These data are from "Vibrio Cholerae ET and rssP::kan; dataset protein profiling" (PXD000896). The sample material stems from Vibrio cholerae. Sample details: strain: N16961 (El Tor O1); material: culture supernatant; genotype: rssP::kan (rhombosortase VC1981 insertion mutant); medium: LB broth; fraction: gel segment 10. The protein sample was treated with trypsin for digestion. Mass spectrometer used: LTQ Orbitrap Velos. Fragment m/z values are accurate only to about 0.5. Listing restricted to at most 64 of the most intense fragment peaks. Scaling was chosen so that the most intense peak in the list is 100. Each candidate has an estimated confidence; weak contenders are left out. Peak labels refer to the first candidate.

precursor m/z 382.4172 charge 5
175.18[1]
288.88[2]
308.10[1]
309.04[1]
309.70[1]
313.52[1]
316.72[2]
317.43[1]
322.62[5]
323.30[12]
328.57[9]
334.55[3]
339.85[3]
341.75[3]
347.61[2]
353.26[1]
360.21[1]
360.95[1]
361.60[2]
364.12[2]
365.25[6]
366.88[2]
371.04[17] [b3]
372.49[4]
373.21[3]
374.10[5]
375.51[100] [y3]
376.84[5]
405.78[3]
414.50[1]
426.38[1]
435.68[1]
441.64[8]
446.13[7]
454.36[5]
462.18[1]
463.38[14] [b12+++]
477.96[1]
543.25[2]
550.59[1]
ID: EQIKLLNNKFASFIDK (confidence 0.75)